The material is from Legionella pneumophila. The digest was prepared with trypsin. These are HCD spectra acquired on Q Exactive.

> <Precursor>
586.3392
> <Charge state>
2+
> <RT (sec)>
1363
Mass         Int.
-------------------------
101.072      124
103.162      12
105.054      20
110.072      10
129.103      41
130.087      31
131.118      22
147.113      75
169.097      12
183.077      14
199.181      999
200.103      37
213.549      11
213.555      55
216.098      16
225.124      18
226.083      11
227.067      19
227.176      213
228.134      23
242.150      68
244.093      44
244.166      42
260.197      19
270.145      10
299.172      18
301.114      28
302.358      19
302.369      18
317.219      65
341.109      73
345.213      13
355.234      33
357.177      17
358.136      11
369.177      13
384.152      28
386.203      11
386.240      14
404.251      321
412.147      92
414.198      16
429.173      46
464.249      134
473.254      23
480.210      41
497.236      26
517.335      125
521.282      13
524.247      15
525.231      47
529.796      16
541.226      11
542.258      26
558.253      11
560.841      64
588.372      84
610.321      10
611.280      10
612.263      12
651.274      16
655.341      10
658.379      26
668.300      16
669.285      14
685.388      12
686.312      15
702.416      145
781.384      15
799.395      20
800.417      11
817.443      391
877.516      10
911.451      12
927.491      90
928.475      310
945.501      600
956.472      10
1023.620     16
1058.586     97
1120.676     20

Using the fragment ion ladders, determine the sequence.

Taking the precursor at m/z 586.3392 with its charge of 2+, we get a neutral mass of 1170.664 Da.

With water plus a proton (19.018) as the starting point, the y ladder from the C-terminus reads:
y1 147.113: +128.095 = K
y2 260.197: +113.084 = L/I
y3 317.219: +57.022 = G
y4 404.251: +87.032 = S
y5 517.335: +113.084 = L/I
y6 588.372: +71.037 = A
y7 702.416: +114.044 = N
y8 817.443: +115.027 = D
y9 945.501: +128.058 = Q
y10 1058.586: +113.085 = L/I
From the last y ion up to MH+: 113.09 = L/I

Reading the b ions from the N-terminus, with a proton (1.007) as the start:
b2 227.176: +226.169 = perhaps L/I + L/I
b3 355.234: +128.058 = Q
b? 655.341: +300.107 = a mass that would fit H + Y, or N + W

The spectrum matches IIQDNAISGLK, whose calculated mass is 1170.661 Da. The mass differences alone cannot distinguish L from I.

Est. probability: 0.99
Identified fragments:
- Imm-Q, 101.072
- y1-H2O, 129.103
- y1-NH3, 130.087
- y1, 147.113
- a2, 199.181
- internal-QD-CO, 216.098
- b2, 227.176
- internal-IQ, 242.150
- internal-QD, 244.093
- y2, 260.197
- internal-NAI, 299.172
- internal-DNA, 301.114
- y3, 317.219
- b3, 355.234
- internal-IQD, 357.177
- internal-QDN, 358.136
- internal-NAIS, 386.203
- y4-H2O, 386.240
- y4, 404.251
- internal-DNAI, 414.198
- internal-QDNA, 429.173
- y9-H2O++, 464.249
- y9++, 473.254
- y5, 517.335
- y10-NH3++, 521.282
- y10++, 529.796
- y6, 588.372
- b6, 655.341
- y7-NH3, 685.388
- y7, 702.416
- y8-NH3, 800.417
- y8, 817.443
- y9-H2O, 927.491
- y9-NH3, 928.475
- y9, 945.501
- y10, 1058.586